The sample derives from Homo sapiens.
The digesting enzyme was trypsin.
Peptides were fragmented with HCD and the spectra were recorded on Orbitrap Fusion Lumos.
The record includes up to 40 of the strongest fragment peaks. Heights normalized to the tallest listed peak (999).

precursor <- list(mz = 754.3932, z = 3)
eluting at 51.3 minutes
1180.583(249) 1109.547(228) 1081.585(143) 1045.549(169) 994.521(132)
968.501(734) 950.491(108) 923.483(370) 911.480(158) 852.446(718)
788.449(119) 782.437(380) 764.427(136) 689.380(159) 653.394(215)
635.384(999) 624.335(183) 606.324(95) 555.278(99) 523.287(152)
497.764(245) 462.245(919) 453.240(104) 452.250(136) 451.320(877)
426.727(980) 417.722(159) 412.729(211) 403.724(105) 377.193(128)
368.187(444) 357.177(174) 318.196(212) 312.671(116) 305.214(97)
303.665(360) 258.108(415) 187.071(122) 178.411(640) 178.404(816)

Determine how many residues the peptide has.
Residue count: 15.

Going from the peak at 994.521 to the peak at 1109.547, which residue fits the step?
Difference 115.026, in line with aspartate (D) (residue mass 115.027).

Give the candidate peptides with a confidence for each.
- [+304.2071]-M[+15.9949]ATEVAADALGEEW[+15.9949]K[+304.2071] - high, 90%

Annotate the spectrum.
258.108 = internal AAD, 305.214 = tag ion, 357.177 = internal VAAD, 451.320 = y1, 452.250 = b1, 523.287 = b2, 606.324 = b3-H2O, 624.335 = b3, 635.384 = y2-H2O, 653.394 = y2, 689.380 = b4-CH4SO, 764.427 = y3-H2O, 782.437 = y3, 788.449 = b5-CH4SO, 852.446 = b5, 911.480 = y4, 923.483 = b6, 950.491 = y5-H2O, 968.501 = y5, 994.521 = b7, 1045.549 = b8-CH4SO, 1081.585 = y6, 1109.547 = b8, 1180.583 = b9